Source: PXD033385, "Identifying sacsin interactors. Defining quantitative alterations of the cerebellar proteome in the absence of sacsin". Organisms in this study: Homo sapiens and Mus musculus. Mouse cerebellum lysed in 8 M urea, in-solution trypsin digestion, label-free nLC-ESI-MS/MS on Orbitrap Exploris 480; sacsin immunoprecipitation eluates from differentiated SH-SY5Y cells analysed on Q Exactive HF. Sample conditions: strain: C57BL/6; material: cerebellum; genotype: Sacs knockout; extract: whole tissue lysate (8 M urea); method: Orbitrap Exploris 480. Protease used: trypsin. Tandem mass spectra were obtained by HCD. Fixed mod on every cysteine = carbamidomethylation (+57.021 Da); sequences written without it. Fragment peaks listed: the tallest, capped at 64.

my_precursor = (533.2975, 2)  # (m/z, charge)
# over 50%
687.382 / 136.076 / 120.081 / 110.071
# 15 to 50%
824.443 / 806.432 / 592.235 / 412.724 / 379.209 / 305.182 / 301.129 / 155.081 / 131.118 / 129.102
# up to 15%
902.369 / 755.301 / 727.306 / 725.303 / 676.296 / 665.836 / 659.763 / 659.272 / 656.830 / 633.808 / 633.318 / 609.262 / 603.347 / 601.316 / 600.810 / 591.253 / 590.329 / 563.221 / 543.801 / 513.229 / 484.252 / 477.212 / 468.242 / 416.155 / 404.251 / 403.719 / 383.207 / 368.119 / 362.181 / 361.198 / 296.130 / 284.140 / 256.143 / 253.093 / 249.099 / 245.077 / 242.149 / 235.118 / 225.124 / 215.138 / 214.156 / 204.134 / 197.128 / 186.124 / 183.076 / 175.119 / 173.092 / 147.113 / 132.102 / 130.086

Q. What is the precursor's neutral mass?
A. The expression (m/z − 1.00728) × 2 evaluates to 1064.580 Da.

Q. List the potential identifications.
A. LQHPWVTGK
How sure: 99%

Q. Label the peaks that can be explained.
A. Imm-H at 110.071 | y1-H2O at 129.102 | y1-NH3 at 130.086 | y1 at 147.113 | y2-H2O at 186.124 | y2 at 204.134 | a2 at 214.156 | b2-NH3 at 225.124 | int(HP) at 235.118 | b2 at 242.149 | int(PW-CO) at 256.143 | int(PW) at 284.140 | y3 at 305.182 | b3-H2O at 361.198 | b3-NH3 at 362.181 | b3 at 379.209 | int(PWV) at 383.207 | y7-H2O 2+ at 403.719 | y4 at 404.251 | y7 2+ at 412.724 | y8-NH3 2+ at 468.242 | int(PWVT) at 484.252 | y5 at 590.329 | y6 at 687.382 | y7-H2O at 806.432 | y7 at 824.443

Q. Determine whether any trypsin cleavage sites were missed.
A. Missed cleavages: none.

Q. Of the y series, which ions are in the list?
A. y1, y2, y3, y4, y5, y6 and y7.

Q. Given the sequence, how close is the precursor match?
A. Computed m/z 533.2956, giving +3.5 ppm error.